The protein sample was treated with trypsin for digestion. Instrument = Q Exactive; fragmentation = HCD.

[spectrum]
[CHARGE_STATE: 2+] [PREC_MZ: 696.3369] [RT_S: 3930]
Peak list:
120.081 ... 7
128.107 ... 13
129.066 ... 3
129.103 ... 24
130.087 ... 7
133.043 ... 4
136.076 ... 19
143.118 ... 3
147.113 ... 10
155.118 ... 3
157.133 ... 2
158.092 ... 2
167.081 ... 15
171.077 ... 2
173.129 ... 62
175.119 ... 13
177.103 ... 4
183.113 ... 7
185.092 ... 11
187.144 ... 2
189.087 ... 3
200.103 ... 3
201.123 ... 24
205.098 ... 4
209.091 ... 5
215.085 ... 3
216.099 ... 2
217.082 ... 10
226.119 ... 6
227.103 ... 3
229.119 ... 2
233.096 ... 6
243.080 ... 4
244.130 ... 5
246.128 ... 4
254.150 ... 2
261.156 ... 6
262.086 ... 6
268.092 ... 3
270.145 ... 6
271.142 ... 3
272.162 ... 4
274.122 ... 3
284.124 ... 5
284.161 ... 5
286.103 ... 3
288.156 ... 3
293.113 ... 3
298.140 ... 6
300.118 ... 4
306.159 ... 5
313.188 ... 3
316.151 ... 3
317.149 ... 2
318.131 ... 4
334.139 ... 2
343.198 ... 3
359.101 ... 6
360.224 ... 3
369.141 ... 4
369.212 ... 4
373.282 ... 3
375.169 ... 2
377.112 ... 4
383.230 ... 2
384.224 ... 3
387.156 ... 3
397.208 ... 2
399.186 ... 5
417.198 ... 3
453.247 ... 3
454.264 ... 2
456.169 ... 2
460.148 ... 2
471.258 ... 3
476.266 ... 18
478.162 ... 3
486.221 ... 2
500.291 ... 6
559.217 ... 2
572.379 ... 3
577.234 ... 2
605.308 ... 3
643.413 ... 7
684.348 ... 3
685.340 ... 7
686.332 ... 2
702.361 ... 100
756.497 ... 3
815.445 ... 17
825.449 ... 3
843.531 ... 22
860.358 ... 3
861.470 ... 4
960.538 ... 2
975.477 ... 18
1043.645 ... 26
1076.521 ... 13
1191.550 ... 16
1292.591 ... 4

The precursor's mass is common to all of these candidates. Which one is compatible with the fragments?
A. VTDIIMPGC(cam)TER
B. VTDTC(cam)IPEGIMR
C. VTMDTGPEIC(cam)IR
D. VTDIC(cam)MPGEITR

Candidate B.

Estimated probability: 99%
Fragment matches:
133.043 immonium C(cam)
158.092 y1-NH3
173.129 a2
175.119 y1
183.113 b2-H2O
189.087 int. TD-CO
201.123 b2
209.091 int. PE-H2O
217.082 int. TD
227.103 int. PE
246.128 int. C(cam)I-CO
262.086 int. TC(cam)
274.122 int. C(cam)I
284.124 int. PEG
288.156 a3
298.140 b3-H2O
300.118 int. TDT-H2O
306.159 y2
316.151 b3
318.131 int. TDT
359.101 int. DTC(cam)-H2O
375.169 int. TC(cam)I
377.112 int. DTC(cam)
397.208 int. IPEG
399.186 b4-H2O
417.198 b4
476.266 y4
478.162 int. TDTC(cam)
559.217 b5-H2O
577.234 b5
605.308 y5
684.348 y6-H2O
685.340 y6-NH3
702.361 y6
815.445 y7
975.477 y8
1076.521 y9
1191.550 y10
1292.591 y11